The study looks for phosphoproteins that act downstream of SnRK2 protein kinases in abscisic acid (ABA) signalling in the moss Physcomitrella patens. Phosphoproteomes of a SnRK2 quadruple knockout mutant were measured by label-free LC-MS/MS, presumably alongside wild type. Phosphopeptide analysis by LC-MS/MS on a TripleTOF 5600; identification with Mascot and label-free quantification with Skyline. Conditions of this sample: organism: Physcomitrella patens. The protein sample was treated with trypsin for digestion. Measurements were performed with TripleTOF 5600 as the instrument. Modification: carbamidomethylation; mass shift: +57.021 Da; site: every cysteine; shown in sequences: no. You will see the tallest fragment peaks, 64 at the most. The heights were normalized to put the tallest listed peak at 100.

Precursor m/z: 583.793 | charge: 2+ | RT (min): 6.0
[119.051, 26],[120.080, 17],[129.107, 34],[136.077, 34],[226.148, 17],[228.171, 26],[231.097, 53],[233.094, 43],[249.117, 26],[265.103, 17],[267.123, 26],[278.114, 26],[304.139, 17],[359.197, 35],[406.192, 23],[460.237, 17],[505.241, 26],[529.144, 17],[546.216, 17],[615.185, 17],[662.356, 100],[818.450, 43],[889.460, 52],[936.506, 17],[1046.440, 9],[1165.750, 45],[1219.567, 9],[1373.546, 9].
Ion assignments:
- y2 +PD, 231.097
- y3 +K, 359.197
- y6 +GFV, 662.356
- y8 +GV, 818.450
- b2 +YN, 278.114
- b5 +AGV, 505.241
- b9, 936.506
- b9-NH3 2+, 460.237
- int VK, 228.171
- imm F, 120.080
- imm Y, 136.077
Interpretation: YNAGVGFVKPD
Chance of being right: 0.98
Modified residues: none | Formula: C54H79N13O16 | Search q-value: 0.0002 | Neutral mass: 1165.571 Da | Cleavage: one end was not made by the enzyme | Order not fixed by the main ion series: Y1-N2, G4-V5, G6-V8, P10-D11